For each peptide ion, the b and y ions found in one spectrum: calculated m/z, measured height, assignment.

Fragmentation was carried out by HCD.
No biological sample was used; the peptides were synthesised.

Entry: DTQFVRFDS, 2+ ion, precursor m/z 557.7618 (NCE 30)
• 106.050 → 8 y1,
• 217.082 → 25 b2,
• 221.077 → 7 y2,
• 345.140 → 18 b3,
• 368.145 → 3 y3,
• 449.725 → 4 y7++,
• 492.209 → 10 b4,
• 524.246 → 43 y4,
• 623.315 → 58 y5,
• 747.378 → 10 b6,
• 770.383 → 100 y6,
• 894.447 → 2 b7,
• 898.442 → 34 y7,
• 1009.474 → 7 b8

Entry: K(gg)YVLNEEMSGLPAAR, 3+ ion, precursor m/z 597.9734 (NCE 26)
• 175.119 → 3 y1,
• 207.627 → 18 y4++,
• 246.156 → 1 y2,
• 264.169 → 3 y5++,
• 317.193 → 2 y3,
• 366.706 → 1 b5++,
• 401.716 → 6 y8++,
• 406.208 → 3 b2,
• 414.246 → 100 y4,
• 431.227 → 8 b6++,
• 495.748 → 14 b7++,
• 505.277 → 9 b3,
• 527.330 → 11 y5,
• 561.268 → 3 b8++,
• 584.352 → 55 y6,
• 587.780 → 2 y11++,
• 604.784 → 3 b9++,
• 618.361 → 12 b4,
• 633.295 → 4 b10++,
• 671.383 → 85 y7,
• 689.837 → 1 b11++,
• 732.404 → 13 b5,
• 802.424 → 42 y8,
• 861.446 → 24 b6,
• 931.467 → 6 y9,
• 990.489 → 48 b7,
• 1060.509 → 1 y10,
• 1121.530 → 8 b8,
• 1265.583 → 12 b10,
• 1378.667 → 2 b11

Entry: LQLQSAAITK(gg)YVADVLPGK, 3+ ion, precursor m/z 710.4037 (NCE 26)
• 147.113 → 3 y1,
• 204.134 → 3 y2,
• 242.150 → 95 b2,
• 301.187 → 92 y3,
• 355.234 → 16 b3,
• 399.740 → 1 y8++,
• 414.271 → 15 y4,
• 481.271 → 2 y9++,
• 483.293 → 7 b4,
• 513.340 → 8 y5,
• 570.325 → 2 b5,
• 584.838 → 3 b10++,
• 602.340 → 10 y10++,
• 628.366 → 14 y6,
• 641.362 → 5 b6,
• 652.864 → 22 y11++,
• 666.370 → 5 b11++,
• 699.404 → 46 y7,
• 709.406 → 8 y12++,
• 712.399 → 12 b7,
• 715.904 → 3 b12++,
• 744.925 → 6 y13++,
• 751.422 → 1 b13++,
• 780.443 → 8 y14++,
• 798.472 → 27 y8,
• 808.936 → 7 b14++,
• 823.959 → 24 y15++,
• 825.483 → 12 b8,
• 858.470 → 4 b15++,
• 887.989 → 25 y16++,
• 915.012 → 4 b16++,
• 926.531 → 4 b9,
• 944.531 → 100 y17++,
• 961.535 → 28 y9,
• 963.538 → 4 b17++,
• 1008.560 → 4 y18++,
• 1168.668 → 2 b10,
• 1203.673 → 5 y10,
• 1304.721 → 9 y11,
• 1417.805 → 2 y12,
• 1488.842 → 1 y13

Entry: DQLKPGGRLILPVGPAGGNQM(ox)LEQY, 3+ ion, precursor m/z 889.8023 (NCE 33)
• 182.081 → 23 y1,
• 243.140 → 9 b4++,
• 244.093 → 100 b2,
• 310.140 → 19 y2,
• 357.177 → 27 b3,
• 426.738 → 4 b8++,
• 439.182 → 3 y3,
• 483.280 → 3 b9++,
• 485.272 → 2 b4,
• 539.822 → 14 b10++,
• 596.364 → 31 b11++,
• 644.890 → 9 b12++,
• 694.425 → 24 b13++,
• 722.935 → 22 b14++,
• 771.462 → 2 b15++,
• 806.980 → 18 b16++,
• 864.002 → 8 b18++,
• 921.023 → 10 b19++,
• 985.053 → 10 b20++,
• 1058.570 → 7 b21++,
• 1078.637 → 5 b10,
• 1115.112 → 2 b22++,
• 1179.634 → 3 b23++,
• 1191.721 → 11 b11,
• 1280.558 → 1 y12,
• 1387.842 → 2 b13

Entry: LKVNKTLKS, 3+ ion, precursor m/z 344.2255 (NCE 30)
• 106.050 → 49 y1,
• 224.642 → 10 y4++,
• 234.145 → 100 y2,
• 242.186 → 58 b2,
• 341.255 → 13 b3,
• 342.724 → 15 b6++,
• 345.711 → 25 y6++,
• 347.229 → 42 y3,
• 395.245 → 37 y7++,
• 448.277 → 46 y4,
• 455.298 → 13 b4,
• 459.293 → 85 y8++,
• 576.372 → 30 y5,
• 684.440 → 52 b6,
• 690.414 → 70 y6,
• 789.483 → 18 y7

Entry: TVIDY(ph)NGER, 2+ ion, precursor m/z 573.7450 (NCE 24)
• 175.119 → 2 y1,
• 201.123 → 46 b2,
• 314.207 → 5 b3,
• 361.183 → 2 y3,
• 429.234 → 2 b4,
• 473.687 → 76 y7++,
• 475.226 → 4 y4,
• 523.221 → 4 y8++,
• 718.256 → 10 y5,
• 833.283 → 43 y6,
• 946.367 → 100 y7,
• 1045.435 → 1 y8

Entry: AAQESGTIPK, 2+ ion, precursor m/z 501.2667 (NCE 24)
• 143.081 → 28 b2,
• 147.113 → 5 y1,
• 244.166 → 79 y2,
• 271.140 → 22 b3,
• 357.250 → 8 y3,
• 400.183 → 14 b4,
• 430.230 → 100 y8++,
• 458.297 → 3 y4,
• 465.748 → 24 y9++,
• 487.215 → 6 b5,
• 515.319 → 22 y5,
• 602.351 → 50 y6,
• 645.284 → 5 b7,
• 731.393 → 79 y7,
• 758.368 → 13 b8,
• 855.421 → 1 b9,
• 859.452 → 40 y8,
• 930.489 → 3 y9

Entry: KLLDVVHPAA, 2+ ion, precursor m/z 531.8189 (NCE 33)
• 161.092 → 4 y2,
• 242.186 → 11 b2,
• 258.145 → 100 y3,
• 355.270 → 8 b3,
• 395.204 → 24 y4,
• 403.250 → 24 b7++,
• 451.777 → 6 b8++,
• 470.297 → 8 b4,
• 487.295 → 18 b9++,
• 494.272 → 7 y5,
• 569.366 → 8 b5,
• 593.341 → 8 y6,
• 668.434 → 21 b6,
• 708.367 → 27 y7,
• 805.493 → 83 b7,
• 821.452 → 58 y8,
• 934.536 → 31 y9